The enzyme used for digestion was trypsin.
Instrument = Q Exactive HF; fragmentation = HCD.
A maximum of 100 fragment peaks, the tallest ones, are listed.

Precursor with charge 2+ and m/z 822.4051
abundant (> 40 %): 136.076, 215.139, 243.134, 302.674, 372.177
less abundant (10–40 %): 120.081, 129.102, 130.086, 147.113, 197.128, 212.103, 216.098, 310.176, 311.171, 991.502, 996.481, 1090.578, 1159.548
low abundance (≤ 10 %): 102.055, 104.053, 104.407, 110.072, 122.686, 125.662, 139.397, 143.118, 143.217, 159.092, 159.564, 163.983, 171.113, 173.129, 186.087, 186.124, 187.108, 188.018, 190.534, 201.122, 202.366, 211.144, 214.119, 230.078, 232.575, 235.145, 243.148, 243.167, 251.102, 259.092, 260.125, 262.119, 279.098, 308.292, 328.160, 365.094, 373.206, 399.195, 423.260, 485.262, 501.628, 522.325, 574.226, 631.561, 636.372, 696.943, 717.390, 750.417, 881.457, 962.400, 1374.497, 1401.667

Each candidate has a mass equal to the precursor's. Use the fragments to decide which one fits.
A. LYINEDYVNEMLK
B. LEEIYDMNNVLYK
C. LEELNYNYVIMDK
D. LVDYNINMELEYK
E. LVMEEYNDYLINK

B (LEEIYDMNNVLYK).

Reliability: firm, 99%
Peak assignments:
m/z 102.055: imm(E)
m/z 104.053: imm(M)
m/z 129.102: y1-H2O
m/z 130.086: y1-NH3
m/z 136.076: imm(Y)
m/z 147.113: y1
m/z 186.124: int. NV-CO
m/z 214.119: int. NV
m/z 215.139: a2
m/z 243.134: b2
m/z 251.102: int. YD-CO
m/z 259.092: int. EE
m/z 279.098: int. YD
m/z 310.176: y2
m/z 328.160: int. NNV
m/z 372.177: b3
m/z 423.260: y3
m/z 485.262: b4
m/z 522.325: y4
m/z 636.372: y5
m/z 750.417: y6
m/z 881.457: y7
m/z 996.481: y8
m/z 1159.548: y9
m/z 1401.667: y11